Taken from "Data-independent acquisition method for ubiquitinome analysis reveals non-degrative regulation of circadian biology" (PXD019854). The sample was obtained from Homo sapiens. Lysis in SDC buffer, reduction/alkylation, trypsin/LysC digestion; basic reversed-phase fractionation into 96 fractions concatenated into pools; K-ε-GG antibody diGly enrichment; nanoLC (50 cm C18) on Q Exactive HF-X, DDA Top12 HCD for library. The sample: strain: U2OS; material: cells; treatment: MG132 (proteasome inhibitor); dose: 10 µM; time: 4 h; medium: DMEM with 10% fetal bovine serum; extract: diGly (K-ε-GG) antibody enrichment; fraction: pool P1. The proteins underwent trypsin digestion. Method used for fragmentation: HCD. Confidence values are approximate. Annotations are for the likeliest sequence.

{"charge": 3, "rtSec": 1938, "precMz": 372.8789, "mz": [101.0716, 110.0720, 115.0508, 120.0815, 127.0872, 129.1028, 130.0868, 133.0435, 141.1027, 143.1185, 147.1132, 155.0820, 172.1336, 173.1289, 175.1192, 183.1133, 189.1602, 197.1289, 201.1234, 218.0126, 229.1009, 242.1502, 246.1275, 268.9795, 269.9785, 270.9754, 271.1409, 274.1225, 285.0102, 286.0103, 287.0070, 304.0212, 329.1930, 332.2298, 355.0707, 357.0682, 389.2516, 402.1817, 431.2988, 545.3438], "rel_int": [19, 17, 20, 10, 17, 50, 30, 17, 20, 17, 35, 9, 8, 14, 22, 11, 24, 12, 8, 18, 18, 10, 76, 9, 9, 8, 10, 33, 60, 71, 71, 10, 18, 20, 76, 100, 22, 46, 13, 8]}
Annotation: 246.13 a2+, 129.10 y1-H2O+, 402.18 b3+, 147.11 y1+, 274.12 b2+, 130.09 y1-NH3+, 389.25 y2+, 101.07 immonium Q, 133.04 a1+
Sequence: C(cam)LQLNVK(gg)K - very strong
Mods: carbamidomethylation on C1 and a diglycine remnant of ubiquitin on K7
Elemental formula: C47H85N15O14S
Calculated mass: 1115.6121 Da
Bonds covered: 4 of 7
From protein: Probable C-mannosyltransferase DPY19L4 (DPY19L4, Q7Z388)
Protein's organism: Homo sapiens
Residues the ladder does not order: C1-L2, L4-V6